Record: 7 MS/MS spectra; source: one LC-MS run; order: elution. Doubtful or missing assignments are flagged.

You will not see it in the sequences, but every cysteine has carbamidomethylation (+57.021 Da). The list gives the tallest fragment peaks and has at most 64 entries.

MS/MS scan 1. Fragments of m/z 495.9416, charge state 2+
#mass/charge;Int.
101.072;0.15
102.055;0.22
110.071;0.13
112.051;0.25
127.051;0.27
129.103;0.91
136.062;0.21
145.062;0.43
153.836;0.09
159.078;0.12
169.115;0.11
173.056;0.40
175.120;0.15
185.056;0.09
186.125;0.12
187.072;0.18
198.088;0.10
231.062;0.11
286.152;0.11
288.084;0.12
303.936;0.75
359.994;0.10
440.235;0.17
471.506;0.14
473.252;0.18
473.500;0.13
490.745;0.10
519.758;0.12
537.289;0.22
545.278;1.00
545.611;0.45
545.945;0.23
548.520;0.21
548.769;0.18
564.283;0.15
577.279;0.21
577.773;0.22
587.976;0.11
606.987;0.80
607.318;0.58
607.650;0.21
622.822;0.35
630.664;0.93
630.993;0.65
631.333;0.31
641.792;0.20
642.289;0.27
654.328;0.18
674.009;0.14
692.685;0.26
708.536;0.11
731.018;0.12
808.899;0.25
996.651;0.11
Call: not identified

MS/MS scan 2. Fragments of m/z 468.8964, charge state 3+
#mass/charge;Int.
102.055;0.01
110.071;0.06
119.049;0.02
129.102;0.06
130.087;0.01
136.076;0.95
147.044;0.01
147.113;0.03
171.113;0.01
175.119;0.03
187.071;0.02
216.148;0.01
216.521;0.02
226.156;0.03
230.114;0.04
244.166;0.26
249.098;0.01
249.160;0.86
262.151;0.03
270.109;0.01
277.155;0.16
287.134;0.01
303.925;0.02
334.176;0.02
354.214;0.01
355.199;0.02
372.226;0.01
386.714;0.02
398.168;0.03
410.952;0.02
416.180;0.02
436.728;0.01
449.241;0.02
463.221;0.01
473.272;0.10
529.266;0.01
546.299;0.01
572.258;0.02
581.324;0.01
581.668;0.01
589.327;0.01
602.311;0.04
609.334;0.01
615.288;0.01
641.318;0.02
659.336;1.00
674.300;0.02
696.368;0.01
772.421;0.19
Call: DRYHHSSFLSR
Estimated confidence: tentative, 55%
Also possible: anything else, tentative, 45%
Ion assignments: y1 = 175.119, y2 = 262.151, y5 = 609.334, y6 = 696.368, b4 = 572.258, precursor-NH3+++ = 463.221, immonium H = 110.071, immonium Y = 136.076
Another precursor seems to contribute: YLGETQPK, 2+, precursor 468.25. Ions: y1 = 147.113, y2 = 244.166, b2 = 277.155, b3 = 334.176, y3 = 372.226, y4 = 473.272, y5 = 602.311, y6 = 659.336, y7 = 772.421

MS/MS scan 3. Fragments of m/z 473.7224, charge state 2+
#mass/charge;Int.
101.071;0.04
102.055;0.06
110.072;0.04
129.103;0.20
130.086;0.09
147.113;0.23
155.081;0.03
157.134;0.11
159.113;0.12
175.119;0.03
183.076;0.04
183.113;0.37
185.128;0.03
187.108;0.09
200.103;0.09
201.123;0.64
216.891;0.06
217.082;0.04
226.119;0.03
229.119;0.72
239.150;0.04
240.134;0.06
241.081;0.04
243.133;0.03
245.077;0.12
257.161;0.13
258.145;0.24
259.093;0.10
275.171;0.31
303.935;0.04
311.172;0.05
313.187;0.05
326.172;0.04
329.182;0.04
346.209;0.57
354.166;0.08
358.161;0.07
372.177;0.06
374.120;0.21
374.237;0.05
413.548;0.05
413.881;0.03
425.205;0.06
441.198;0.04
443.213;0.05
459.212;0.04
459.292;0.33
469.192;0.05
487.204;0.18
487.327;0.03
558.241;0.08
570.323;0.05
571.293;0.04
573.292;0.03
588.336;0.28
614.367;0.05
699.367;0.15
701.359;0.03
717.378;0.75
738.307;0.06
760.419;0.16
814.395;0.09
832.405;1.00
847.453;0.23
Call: no confident match

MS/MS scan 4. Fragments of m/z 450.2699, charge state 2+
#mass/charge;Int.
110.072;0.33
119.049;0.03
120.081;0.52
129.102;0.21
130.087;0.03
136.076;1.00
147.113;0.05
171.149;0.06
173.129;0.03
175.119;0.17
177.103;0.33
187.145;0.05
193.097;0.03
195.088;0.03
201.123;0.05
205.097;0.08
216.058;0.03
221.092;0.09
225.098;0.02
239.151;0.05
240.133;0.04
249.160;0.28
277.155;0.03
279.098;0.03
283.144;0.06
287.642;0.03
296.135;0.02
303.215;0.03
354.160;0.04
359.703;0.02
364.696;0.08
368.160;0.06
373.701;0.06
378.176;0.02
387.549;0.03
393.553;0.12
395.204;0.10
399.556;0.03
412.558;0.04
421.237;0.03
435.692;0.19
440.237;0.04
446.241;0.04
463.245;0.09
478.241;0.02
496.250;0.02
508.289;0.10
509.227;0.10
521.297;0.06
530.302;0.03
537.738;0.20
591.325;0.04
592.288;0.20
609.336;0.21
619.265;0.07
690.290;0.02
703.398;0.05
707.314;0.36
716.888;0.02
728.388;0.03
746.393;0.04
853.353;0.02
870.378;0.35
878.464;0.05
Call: no reliable match

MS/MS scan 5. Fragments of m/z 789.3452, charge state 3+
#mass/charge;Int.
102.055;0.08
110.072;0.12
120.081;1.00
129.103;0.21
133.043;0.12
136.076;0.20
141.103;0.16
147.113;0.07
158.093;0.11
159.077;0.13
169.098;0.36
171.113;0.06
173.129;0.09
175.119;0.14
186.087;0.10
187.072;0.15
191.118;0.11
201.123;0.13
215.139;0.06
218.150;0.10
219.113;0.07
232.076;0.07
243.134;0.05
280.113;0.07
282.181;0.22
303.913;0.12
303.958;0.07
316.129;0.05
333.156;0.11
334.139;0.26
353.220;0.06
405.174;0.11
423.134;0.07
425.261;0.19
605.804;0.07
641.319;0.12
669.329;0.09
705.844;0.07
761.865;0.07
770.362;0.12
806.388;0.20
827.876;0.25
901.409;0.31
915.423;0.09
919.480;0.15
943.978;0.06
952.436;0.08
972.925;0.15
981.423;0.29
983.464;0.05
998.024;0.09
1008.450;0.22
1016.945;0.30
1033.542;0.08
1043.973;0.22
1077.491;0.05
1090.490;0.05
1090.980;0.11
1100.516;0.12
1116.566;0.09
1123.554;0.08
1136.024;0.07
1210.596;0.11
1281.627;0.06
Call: no peptide assigned

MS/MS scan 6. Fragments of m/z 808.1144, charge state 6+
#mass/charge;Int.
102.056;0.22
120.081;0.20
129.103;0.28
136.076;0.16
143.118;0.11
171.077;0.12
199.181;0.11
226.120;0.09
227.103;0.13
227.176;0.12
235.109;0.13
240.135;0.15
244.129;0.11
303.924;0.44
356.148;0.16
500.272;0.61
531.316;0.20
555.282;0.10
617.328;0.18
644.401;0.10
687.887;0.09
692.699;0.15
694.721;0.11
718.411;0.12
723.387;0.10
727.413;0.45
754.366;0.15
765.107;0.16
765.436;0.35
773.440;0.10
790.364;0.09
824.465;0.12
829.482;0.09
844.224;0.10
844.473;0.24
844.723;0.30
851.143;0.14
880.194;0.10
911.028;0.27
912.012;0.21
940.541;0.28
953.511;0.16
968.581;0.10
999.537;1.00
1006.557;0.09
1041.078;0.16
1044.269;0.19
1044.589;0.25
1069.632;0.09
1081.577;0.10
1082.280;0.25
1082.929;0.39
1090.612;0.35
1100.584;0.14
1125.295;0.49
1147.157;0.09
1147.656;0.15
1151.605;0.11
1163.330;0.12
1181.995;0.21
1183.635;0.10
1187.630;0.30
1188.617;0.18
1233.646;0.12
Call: no peptide assigned

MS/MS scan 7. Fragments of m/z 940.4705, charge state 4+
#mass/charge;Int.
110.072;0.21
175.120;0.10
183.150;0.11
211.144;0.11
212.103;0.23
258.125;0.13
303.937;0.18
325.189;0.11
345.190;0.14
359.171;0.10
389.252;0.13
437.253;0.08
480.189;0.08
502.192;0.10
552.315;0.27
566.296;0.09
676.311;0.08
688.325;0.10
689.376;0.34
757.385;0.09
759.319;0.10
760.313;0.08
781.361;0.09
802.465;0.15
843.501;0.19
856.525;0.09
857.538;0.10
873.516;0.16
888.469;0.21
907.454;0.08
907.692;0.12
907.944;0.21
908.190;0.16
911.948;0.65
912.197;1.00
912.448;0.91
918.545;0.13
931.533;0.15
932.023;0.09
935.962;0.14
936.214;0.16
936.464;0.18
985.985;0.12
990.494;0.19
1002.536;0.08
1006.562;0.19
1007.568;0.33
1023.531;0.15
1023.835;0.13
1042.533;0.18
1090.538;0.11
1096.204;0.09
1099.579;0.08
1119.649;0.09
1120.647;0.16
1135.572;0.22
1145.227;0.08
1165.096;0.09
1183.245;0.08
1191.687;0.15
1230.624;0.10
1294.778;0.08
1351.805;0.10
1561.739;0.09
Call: none found

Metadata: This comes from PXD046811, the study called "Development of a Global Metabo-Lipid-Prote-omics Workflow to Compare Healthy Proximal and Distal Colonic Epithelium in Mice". Sample: Mus musculus. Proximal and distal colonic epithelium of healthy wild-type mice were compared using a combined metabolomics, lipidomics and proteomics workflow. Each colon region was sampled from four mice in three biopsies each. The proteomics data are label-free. Protease used: trypsin. How were the spectra acquired? On Q Exactive HF-X, using HCD.